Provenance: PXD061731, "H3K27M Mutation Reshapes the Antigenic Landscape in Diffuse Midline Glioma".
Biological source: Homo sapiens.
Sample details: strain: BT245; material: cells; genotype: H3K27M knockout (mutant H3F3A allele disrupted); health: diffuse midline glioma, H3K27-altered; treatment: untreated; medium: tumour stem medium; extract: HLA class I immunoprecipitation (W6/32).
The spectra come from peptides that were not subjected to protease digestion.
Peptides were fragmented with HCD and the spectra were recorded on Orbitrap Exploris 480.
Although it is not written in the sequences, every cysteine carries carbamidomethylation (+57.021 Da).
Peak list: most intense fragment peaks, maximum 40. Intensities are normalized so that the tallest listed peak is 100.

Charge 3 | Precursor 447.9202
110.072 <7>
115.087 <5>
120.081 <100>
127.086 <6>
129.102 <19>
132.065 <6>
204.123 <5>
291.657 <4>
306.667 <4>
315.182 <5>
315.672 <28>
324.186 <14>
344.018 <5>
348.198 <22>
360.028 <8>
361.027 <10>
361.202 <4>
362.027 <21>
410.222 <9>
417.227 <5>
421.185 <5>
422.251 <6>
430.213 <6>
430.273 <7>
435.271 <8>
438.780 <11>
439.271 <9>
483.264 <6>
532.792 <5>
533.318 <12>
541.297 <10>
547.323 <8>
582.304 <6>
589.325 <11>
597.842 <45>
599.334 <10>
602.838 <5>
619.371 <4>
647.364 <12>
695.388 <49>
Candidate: FTRKNPYRFL, probability 99%
PTMs: none; Theoretical neutral mass: 1340.7353 Da; Bonds covered: 5 of 9; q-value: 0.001; From protein: Neutral amino acid transporter B(0) (SLC1A5, Q15758); Position in protein: 328-337; Order not fixed by the main ion series: R3-K4, P6-Y7, R8-L10
Explained peaks:
110.072 <7> (?)
115.087 <5> (?)
120.081 <100> (F immonium)
127.086 <6> (?)
129.102 <19> (?)
132.065 <6> (?)
204.123 <5> (?)
291.657 <4> (?)
306.667 <4> (?)
315.182 <5> (b5-H2O++)
315.672 <28> (b5-NH3++)
324.186 <14> (b5++)
344.018 <5> (?)
348.198 <22> (y5++)
360.028 <8> (?)
361.027 <10> (?)
361.202 <4> (?)
362.027 <21> (?)
410.222 <9> (?)
417.227 <5> (internal PYR)
421.185 <5> (?)
422.251 <6> (?)
430.213 <6> (?)
430.273 <7> (?)
435.271 <8> (y3)
438.780 <11> (?)
439.271 <9> (?)
483.264 <6> (?)
532.792 <5> (?)
533.318 <12> (b4)
541.297 <10> (?)
547.323 <8> (y8++)
582.304 <6> (?)
589.325 <11> (y9-NH3++)
597.842 <45> (y9++)
599.334 <10> (?)
602.838 <5> (?)
619.371 <4> (a5)
647.364 <12> (b5)
695.388 <49> (y5)